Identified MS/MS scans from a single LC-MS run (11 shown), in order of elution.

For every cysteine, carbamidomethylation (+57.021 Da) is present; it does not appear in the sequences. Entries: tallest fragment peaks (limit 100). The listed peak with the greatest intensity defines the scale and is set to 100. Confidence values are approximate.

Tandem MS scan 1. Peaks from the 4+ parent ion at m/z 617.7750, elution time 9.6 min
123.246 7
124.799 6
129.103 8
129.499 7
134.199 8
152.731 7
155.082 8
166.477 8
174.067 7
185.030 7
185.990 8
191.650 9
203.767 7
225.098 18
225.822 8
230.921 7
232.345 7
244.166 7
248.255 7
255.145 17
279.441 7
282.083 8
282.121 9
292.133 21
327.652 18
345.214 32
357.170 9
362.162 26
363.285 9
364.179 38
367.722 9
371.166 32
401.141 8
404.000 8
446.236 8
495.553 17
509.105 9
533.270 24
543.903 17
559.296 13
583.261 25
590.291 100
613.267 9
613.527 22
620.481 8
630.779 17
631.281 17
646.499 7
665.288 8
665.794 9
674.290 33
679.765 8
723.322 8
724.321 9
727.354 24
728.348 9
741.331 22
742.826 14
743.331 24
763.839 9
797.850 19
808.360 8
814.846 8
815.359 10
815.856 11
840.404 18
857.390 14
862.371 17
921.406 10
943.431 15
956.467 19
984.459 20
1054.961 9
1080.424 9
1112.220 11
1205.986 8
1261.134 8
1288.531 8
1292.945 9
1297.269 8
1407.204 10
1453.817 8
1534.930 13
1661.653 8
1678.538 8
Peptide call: RSHSDASVGSHSSTESEHGSSSPR
How sure: 99%
Error: +0.0 ppm
Bond coverage: 12 of 23
From protein: Dynamin-binding protein (DNMBP, Q6XZF7)
Protein's organism: Homo sapiens
Measured neutral mass: 2467.071 Da
Identified fragments:
mz,ion
225.098,SH internal
255.145,y2-NH3
282.121,GSH internal
292.133,b5++
327.652,b6++
362.162,b7-H2O++
364.179,y7++
371.166,b7++
446.236,y4
495.553,y14+++
533.270,y5
583.261,b5
590.291,y6
613.267,prec-H2O++++
613.527,prec-NH3++++
630.779,y12++
631.281,y12++ iso1
665.288,y13-H2O++
665.794,y13-H2O++ iso1
674.290,y13++
723.322,b7-H2O
727.354,y7
741.331,b7
742.826,y14++
743.331,y14++ iso1
797.850,b16-H2O++
814.846,y16++
840.404,b8
862.371,b17-H2O++
943.431,y9
984.459,b10

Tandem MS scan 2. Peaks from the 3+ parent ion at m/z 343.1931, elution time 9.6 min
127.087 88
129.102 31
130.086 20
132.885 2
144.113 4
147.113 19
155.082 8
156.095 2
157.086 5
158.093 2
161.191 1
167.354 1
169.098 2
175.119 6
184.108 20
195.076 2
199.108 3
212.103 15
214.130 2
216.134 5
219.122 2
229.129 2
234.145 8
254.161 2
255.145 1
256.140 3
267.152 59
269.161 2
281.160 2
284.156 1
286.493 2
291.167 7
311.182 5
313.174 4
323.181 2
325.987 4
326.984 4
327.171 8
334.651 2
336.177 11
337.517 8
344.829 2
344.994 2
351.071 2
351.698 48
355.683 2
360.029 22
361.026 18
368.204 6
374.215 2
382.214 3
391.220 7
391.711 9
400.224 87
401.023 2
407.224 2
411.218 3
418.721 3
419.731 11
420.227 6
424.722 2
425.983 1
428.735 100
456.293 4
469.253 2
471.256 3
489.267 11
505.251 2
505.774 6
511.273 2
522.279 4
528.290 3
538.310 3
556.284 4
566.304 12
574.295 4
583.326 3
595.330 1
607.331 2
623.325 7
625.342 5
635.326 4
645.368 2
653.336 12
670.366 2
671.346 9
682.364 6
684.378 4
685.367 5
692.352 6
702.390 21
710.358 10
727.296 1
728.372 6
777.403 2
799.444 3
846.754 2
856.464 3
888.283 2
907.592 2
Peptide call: [Carbamyl]-KGPGRPTGSK
How sure: 99%
Error: +0.4 ppm
Bond coverage: 8 of 9
From protein: High mobility group protein B2 (HMGB2, P26583)
Protein's organism: Homo sapiens
Measured neutral mass: 1026.557 Da
Identified fragments:
mz,ion
129.102,y1-H2O
130.086,y1-NH3
144.113,a1
147.113,y1
155.082,b3-NH3++
199.108,PT internal
212.103,b2-NH3
214.130,GR internal
216.134,y2-H2O
229.129,b2
234.145,y2
254.161,RP internal
267.152,y8+++
291.167,y3
311.182,PGR internal
337.517,prec-NH3+++
351.698,y7++
368.204,GPGR internal
391.220,y8-H2O++
391.711,y8-NH3++
400.224,y8++
419.731,y9-H2O++
420.227,y9-NH3++
428.735,y9++
471.256,y5-H2O
489.267,y5
522.279,b5-NH3
566.304,PGRPTG internal
645.368,y6
684.378,y7-H2O
685.367,y7-NH3
702.390,y7
777.403,b8-NH3
799.444,y8
856.464,y9

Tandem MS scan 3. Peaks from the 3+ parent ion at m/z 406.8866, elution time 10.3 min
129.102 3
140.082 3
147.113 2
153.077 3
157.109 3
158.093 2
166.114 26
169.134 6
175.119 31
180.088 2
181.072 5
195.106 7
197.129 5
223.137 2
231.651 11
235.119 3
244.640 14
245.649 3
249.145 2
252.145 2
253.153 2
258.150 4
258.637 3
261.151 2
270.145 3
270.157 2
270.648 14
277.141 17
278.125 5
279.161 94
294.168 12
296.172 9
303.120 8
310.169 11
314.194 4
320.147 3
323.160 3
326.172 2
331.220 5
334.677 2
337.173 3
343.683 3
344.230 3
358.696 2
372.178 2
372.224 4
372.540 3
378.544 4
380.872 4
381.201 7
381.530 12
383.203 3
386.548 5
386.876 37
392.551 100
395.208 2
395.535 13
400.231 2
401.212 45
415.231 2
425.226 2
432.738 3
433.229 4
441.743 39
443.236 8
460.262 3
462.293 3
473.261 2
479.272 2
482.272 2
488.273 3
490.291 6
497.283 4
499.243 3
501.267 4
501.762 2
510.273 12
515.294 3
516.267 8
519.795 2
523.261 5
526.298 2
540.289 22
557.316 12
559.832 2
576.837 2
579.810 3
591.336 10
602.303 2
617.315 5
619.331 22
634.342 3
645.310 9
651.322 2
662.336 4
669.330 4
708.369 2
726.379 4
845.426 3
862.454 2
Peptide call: [Carbamyl]-HRPVEPERR
How sure: 99%
Error: +0.2 ppm
Bond coverage: 7 of 8
From protein: Large ribosomal subunit protein bL19m (MRPL19, P49406)
Protein's organism: Homo sapiens
Measured neutral mass: 1217.638 Da
Identified fragments:
mz,ion
153.077,a1
157.109,y1-H2O
158.093,y1-NH3
166.114,y2++
169.134,PV-CO internal
175.119,y1
181.072,b1
197.129,PV internal
258.637,b4-NH3++
270.157,y4-H2O++
270.648,y4-NH3++
279.161,y4++
314.194,y2-NH3
320.147,b2-NH3
323.160,b5-NH3++
326.172,PVE internal
331.220,y2
334.677,y5-H2O++
337.173,b2
343.683,y5++
383.203,PER internal
401.212,prec-NH3+++
432.738,y7-H2O++
433.229,y7-NH3++
441.743,y7++
443.236,y3-NH3
460.262,y3
482.272,RPVE internal
516.267,b4-NH3
519.795,y8++
540.289,y4-NH3
557.316,y4
634.342,a5
645.310,b5-NH3
662.336,b5
669.330,y5-NH3
708.369,PVEPER internal

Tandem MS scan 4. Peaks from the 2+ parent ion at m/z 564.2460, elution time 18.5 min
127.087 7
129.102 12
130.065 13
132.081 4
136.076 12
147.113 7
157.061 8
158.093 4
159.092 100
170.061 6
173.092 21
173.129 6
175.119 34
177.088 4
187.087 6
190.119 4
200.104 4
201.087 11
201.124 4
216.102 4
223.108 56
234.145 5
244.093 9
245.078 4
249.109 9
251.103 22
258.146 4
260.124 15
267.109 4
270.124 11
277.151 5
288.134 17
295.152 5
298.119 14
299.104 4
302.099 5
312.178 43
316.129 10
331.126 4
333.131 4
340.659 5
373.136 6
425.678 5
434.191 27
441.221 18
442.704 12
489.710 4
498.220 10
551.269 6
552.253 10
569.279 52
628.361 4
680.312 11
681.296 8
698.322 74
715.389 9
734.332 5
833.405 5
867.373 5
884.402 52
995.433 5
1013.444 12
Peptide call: [Carbamyl]-AEWEQEHR
How sure: 99%
Error: -1.5 ppm
Bond coverage: 7 of 7
From protein: Proline-serine-threonine phosphatase-interacting protein 1 (PSTPIP1, O43586)
Protein's organism: Homo sapiens
Measured neutral mass: 1126.477 Da
Identified fragments:
mz,ion
158.093,y1-NH3
159.092,imm W
175.119,y1
244.093,b2
267.109,EH internal
288.134,EW-CO internal
295.152,y2-NH3
298.119,EW-H2O internal
312.178,y2
316.129,EW internal
340.659,y5-H2O++
434.191,y6-NH3++
441.221,y3
442.704,y6++
498.220,y7-H2O++
551.269,y4-H2O
552.253,y4-NH3
569.279,y4
680.312,y5-H2O
681.296,y5-NH3
698.322,y5
867.373,y6-NH3
884.402,y6
995.433,y7-H2O
1013.444,y7

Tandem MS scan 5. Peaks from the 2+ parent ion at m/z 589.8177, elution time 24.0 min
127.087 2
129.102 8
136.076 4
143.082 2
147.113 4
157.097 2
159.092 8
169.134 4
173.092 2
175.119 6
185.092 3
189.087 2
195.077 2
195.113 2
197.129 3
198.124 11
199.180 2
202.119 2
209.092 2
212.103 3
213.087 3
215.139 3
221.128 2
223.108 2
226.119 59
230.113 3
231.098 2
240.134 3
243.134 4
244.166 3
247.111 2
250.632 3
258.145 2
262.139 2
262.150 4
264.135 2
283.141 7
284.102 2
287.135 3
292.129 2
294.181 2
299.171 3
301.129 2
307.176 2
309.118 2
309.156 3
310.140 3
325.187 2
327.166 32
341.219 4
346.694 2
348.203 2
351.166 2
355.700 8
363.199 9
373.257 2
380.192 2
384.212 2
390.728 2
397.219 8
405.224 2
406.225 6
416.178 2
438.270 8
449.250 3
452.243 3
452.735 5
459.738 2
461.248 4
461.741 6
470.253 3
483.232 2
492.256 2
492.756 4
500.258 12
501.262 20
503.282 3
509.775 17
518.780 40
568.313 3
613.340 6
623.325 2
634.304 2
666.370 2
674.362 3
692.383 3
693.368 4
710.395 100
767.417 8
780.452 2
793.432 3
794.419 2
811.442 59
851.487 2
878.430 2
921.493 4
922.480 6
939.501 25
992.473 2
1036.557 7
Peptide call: [Carbamyl]-VPQTPLHTSR
How sure: 99%
Error: +0.4 ppm
Bond coverage: 9 of 9
From protein: MAP kinase-activated protein kinase 2 (MAPKAPK2, P49137)
Protein's organism: Homo sapiens
Measured neutral mass: 1177.621 Da
Identified fragments:
mz,ion
143.082,b1
175.119,y1
189.087,TS internal
198.124,PQ-CO internal
202.119,QT-CO internal
212.103,QT-H2O internal
226.119,PQ internal
230.113,QT internal
240.134,b2
262.150,y2
307.176,y5++
309.156,PQT-H2O internal
327.166,PQT internal
346.694,y6-H2O++
348.203,PLH internal
351.166,b3-NH3
355.700,y6++
363.199,y3
397.219,y7-H2O++
406.225,y7++
449.250,TPLH internal
461.248,y8-H2O++
461.741,y8-NH3++
470.253,y8++
483.232,y4-NH3
500.258,y4
509.775,y9-H2O++
518.780,y9++
613.340,y5
674.362,PQTPLH internal
692.383,y6-H2O
693.368,y6-NH3
710.395,y6
793.432,y7-H2O
794.419,y7-NH3
811.442,y7
921.493,y8-H2O
922.480,y8-NH3
939.501,y8
1036.557,y9

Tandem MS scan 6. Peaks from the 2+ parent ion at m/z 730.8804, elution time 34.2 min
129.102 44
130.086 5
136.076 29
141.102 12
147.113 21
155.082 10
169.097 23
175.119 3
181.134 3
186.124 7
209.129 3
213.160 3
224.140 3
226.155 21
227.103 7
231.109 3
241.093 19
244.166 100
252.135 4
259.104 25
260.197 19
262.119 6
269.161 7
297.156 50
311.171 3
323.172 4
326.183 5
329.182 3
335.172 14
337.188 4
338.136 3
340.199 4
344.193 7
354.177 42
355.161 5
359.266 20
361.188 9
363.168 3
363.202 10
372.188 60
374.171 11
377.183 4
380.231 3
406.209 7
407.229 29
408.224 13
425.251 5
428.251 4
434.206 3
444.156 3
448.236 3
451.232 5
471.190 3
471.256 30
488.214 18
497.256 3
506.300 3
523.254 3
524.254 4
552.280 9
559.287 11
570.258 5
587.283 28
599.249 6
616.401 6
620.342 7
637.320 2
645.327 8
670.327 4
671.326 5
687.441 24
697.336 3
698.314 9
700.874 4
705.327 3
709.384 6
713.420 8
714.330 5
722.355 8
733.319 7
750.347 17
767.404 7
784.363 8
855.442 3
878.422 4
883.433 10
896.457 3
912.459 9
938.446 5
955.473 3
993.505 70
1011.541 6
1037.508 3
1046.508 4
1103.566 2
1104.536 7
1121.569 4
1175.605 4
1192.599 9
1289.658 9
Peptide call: [Carbamyl]-KPAQPEFNVYPK
How sure: 98%
Error: +0.2 ppm
Bond coverage: 11 of 11
From protein: PML-RARA-regulated adapter molecule 1 (PRAM1, Q96QH2)
Protein's organism: Homo sapiens
Measured neutral mass: 1459.746 Da
Identified fragments:
mz,ion
129.102,y1-H2O
130.086,y1-NH3
136.076,imm Y
147.113,y1
226.155,y2-H2O
244.166,y2
252.135,b2-NH3
269.161,b2
297.156,PAQ internal
323.172,b3-NH3
340.199,b3
355.161,QPE internal
361.188,FNV internal
374.171,PEF internal
377.183,NVY internal
407.229,y3
451.232,b4-NH3
488.214,PEFN internal
497.256,y8++
506.300,y4
523.254,PAQPE internal
524.254,FNVY internal
552.280,y9-H2O++
587.283,PEFNV internal
620.342,y5
645.327,y11++
750.347,PEFNVY internal
767.404,y6
896.457,y7
938.446,b8-NH3
955.473,b8
993.505,y8
1037.508,b9-NH3
1103.566,y9-H2O
1104.536,y9-NH3
1121.569,y9
1192.599,y10
1289.658,y11

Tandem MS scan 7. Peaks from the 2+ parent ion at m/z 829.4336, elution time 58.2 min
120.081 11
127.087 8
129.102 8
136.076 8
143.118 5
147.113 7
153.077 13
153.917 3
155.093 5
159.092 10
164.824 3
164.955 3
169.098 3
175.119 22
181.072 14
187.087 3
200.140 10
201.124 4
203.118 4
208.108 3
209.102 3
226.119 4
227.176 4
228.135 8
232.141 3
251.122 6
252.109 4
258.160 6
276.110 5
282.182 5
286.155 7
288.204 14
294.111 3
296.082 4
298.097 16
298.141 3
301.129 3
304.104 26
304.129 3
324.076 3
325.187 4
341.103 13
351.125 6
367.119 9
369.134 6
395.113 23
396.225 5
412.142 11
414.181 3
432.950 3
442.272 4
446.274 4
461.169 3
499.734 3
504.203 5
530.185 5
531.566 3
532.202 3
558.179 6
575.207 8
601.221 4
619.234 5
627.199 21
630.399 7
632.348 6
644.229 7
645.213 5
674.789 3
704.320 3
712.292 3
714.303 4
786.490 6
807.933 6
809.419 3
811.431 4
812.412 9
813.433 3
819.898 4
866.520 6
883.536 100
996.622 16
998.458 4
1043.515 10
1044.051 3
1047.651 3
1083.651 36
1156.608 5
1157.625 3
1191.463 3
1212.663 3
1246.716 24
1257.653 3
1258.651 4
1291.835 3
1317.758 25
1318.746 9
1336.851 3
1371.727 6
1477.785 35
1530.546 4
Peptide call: [Carbamyl]-HCAYSLPGVALTLGR
How sure: 90%
Error: +7.3 ppm
Bond coverage: 11 of 14
From protein: Serine/threonine-protein phosphatase 4 regulatory subunit 1 (PPP4R1, Q8TF05)
Protein's organism: Homo sapiens
Measured neutral mass: 1656.853 Da
Identified fragments:
mz,ion
136.076,imm Y
153.077,a1
175.119,y1
181.072,b1
201.124,SL internal
228.135,GVA internal
232.141,y2
325.187,PGVA internal
341.103,b2
412.142,b3
442.272,y9++
446.274,y4
575.207,b4
630.399,y6
644.229,b5-H2O
786.490,y8
883.536,y9
996.622,y10
1083.651,y11
1246.716,y12
1317.758,y13
1477.785,y14

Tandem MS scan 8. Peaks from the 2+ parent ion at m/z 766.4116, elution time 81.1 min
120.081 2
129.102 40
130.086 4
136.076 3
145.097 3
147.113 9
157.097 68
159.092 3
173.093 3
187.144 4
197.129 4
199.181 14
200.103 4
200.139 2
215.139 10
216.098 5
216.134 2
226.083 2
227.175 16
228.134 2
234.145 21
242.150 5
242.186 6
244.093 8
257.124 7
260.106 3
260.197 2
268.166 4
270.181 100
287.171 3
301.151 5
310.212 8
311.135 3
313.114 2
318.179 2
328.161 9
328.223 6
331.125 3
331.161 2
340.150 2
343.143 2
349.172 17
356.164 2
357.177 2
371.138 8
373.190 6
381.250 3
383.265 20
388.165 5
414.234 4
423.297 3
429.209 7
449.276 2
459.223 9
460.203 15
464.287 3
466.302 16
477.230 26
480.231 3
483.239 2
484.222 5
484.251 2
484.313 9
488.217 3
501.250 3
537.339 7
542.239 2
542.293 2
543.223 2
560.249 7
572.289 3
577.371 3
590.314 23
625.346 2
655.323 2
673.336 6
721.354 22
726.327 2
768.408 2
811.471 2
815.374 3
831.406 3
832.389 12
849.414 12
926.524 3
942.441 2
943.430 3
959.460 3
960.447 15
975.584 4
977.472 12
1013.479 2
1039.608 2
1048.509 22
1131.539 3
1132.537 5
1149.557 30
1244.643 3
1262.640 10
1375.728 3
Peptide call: [Carbamyl]-LLLTAQQMLQDSK
How sure: 99%
Error: +0.7 ppm
Bond coverage: 12 of 12
From protein: Serine/threonine-protein kinase N1 (PKN1, Q16512)
Protein's organism: Homo sapiens
Measured neutral mass: 1530.809 Da
Identified fragments:
mz,ion
129.102,a1
130.086,y1-NH3
145.097,TA-CO internal
147.113,y1
157.097,b1
173.093,TA internal
187.144,LT-CO internal
197.129,LT-H2O internal
199.181,LL-CO internal
200.103,AQ internal
215.139,LT internal
216.098,QD-CO internal
216.134,y2-H2O
227.175,LL internal
234.145,y2
242.150,LQ internal
242.186,a2
244.093,QD internal
257.124,QQ internal
260.106,QM internal
270.181,b2
301.151,TAQ internal
310.212,LLT-H2O internal
313.114,QDS-H2O internal
328.161,AQQ internal
328.223,LLT internal
331.125,QDS internal
331.161,y3-H2O
349.172,y3
357.177,LQD internal
373.190,QML internal
383.265,b3
388.165,QQM internal
414.234,LTAQ internal
429.209,TAQQ internal
459.223,y4-H2O
460.203,y4-NH3
466.302,b4-H2O
477.230,y4
480.231,y8-H2O++
484.313,b4
488.217,MLQD internal
501.250,QQML internal
537.339,b5-H2O
590.314,y5
721.354,y6
811.471,b7
831.406,y7-H2O
832.389,y7-NH3
849.414,y7
959.460,y8-H2O
960.447,y8-NH3
977.472,y8
1048.509,y9
1131.539,y10-H2O
1132.537,y10-NH3
1149.557,y10
1262.640,y11
1375.728,y12

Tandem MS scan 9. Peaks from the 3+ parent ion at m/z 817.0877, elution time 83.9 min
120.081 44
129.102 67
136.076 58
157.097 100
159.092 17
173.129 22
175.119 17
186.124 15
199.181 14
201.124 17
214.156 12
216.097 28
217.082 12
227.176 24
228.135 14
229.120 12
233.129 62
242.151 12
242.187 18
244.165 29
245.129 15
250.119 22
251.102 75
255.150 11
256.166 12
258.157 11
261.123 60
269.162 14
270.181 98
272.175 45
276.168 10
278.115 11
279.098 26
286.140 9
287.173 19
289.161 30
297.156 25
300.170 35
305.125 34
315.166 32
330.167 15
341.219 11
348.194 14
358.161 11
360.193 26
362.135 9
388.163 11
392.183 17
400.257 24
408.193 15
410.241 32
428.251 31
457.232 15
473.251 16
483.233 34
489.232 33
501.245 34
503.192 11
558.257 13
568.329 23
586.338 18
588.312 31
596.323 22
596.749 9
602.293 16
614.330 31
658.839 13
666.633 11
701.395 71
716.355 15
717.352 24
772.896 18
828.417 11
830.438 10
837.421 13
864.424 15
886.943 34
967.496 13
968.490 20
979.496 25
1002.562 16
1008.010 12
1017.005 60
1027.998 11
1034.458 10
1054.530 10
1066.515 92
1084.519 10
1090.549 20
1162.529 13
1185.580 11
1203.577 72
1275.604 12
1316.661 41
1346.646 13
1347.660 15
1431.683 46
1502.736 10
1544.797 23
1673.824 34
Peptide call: [Carbamyl]-LIFPYVELDLHSYDLGIENR
How sure: 99%
Error: +3.6 ppm
Bond coverage: 16 of 19
From protein: Isocitrate dehydrogenase [NADP] cytoplasmic (IDH1, O75874)
Protein's organism: Homo sapiens
Measured neutral mass: 2448.241 Da
Identified fragments:
mz,ion
120.081,imm F
129.102,a1
136.076,imm Y
157.097,b1
175.119,y1
201.124,VE-CO internal
229.120,VE internal
233.129,PY-CO internal
242.187,a2
245.129,FP internal
251.102,SY internal
261.123,PY internal
270.181,b2
279.098,YD internal
286.140,y5-NH3++
289.161,y2
358.161,ELD internal
360.193,PYV internal
388.163,HSY internal
392.183,YVE internal
408.193,FPY internal
457.232,VELD internal
501.245,LHSY internal
503.192,HSYD internal
588.312,y5
602.293,y10++
658.839,y11++
701.395,y6
716.355,y12++
717.352,PYVELD internal
772.896,y13++
828.417,y14-H2O++
837.421,y14++
886.943,y15++
968.490,y16++
979.496,y8
1008.010,y17-H2O++
1017.005,y17++
1066.515,y9
1090.549,y18++
1185.580,y10-H2O
1203.577,y10
1316.661,y11
1431.683,y12
1544.797,y13
1673.824,y14

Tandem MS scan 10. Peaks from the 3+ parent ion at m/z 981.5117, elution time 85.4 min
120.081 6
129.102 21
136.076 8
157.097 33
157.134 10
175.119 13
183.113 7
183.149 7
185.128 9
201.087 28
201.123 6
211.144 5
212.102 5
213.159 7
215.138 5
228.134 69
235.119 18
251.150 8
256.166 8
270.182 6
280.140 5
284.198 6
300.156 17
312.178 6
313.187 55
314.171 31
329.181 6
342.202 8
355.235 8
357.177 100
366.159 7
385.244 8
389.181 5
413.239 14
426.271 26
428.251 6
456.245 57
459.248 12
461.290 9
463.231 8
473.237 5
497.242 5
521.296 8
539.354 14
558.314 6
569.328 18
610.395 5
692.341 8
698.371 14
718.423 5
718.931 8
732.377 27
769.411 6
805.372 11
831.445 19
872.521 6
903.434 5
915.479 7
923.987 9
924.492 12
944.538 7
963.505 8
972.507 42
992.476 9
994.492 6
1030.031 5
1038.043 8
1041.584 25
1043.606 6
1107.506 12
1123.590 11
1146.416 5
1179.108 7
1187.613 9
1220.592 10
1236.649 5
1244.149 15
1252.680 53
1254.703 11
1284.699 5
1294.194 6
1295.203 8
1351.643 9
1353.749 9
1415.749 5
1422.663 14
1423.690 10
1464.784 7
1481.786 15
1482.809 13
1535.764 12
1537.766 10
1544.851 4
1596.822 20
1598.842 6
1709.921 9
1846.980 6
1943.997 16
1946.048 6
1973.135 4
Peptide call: [Carbamyl]-LAEVLEAVMPHLDQTPNPLVSSVFHR
How sure: 99%
Error: +0.4 ppm
Bond coverage: 20 of 25
From protein: Ubiquitin conjugation factor E4 A (UBE4A, Q14139)
Protein's organism: Homo sapiens
Measured neutral mass: 2941.513 Da
Identified fragments:
mz,ion
120.081,imm F
129.102,a1
157.097,b1
175.119,y1
183.149,PL-CO internal
201.087,AE internal
211.144,PL internal
212.102,PN internal
213.159,VL internal
228.134,b2
235.119,PH internal
251.150,HL internal
300.156,AEV internal
312.178,y2
314.171,y5-H2O++
329.181,a3
342.202,EVL internal
357.177,b3
366.159,MPH internal
413.239,AEVL internal
428.251,a4
456.245,b4
459.248,y3
463.231,PHLD internal
521.296,y9++
558.314,y4
569.328,b5
692.341,PHLDQT internal
698.371,b6
732.377,y6
769.411,b7
831.445,y7
915.479,y16-NH3++
923.987,y16++
924.492,y16++ iso1
944.538,y8
963.505,y17-H2O++
972.507,y17++
1041.584,y9
1187.613,y21++
1244.149,y22++
1252.680,y11
1481.786,y13
1596.822,y14
1943.997,y17

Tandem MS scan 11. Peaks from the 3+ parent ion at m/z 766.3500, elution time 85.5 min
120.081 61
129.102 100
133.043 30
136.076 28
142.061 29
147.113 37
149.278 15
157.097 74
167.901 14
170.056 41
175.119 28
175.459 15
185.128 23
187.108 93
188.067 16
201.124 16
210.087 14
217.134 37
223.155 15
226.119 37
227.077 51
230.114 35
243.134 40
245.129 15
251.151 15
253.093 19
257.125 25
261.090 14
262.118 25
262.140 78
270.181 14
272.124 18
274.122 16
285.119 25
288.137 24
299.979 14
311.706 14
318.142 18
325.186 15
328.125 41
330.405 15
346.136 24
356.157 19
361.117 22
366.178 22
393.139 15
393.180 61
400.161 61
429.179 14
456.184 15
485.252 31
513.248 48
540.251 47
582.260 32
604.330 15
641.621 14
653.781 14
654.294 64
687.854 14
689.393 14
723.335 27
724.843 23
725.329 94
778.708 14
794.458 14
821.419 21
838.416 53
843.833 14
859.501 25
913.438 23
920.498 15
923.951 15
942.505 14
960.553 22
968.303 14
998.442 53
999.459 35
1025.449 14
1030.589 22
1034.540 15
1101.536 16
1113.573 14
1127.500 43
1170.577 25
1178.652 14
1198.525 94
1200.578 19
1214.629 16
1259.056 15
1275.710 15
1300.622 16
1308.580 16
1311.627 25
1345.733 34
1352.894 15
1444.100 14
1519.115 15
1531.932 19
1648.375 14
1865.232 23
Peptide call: [Carbamyl]-GSGTQLFDHIAECLANFMDK
How sure: 99%
Error: +1.3 ppm
Bond coverage: 14 of 19
From protein: Hexokinase-2 (HK2, P52789)
Protein's organism: Homo sapiens
Measured neutral mass: 2296.028 Da
Identified fragments:
mz,ion
120.081,imm F
129.102,y1-H2O
133.043,imm C(cam)
147.113,y1
170.056,b2-H2O
188.067,b2
227.077,b3-H2O
262.118,y4-NH3++
262.140,y2
318.142,a4
328.125,b4-H2O
346.136,b4
361.117,AEC internal
366.178,DHI internal
393.180,y3
400.161,FDH internal
456.184,b5-H2O
513.248,LFDH internal
540.251,y4
654.294,y5
724.843,y12++
725.329,y6
838.416,y7
998.442,y8
1127.500,y9
1198.525,y10
1311.627,y11

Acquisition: The sample under study is from Homo sapiens. Conditions of this sample: clinical group: histologically normal; time: adult; material: monocytes; extract: basic reversed-phase peptide fractionation; method: basic reversed-phase fractionation, LTQ Orbitrap Elite; fraction: 05. Proteolysis: trypsin. Fragmentation method: HCD.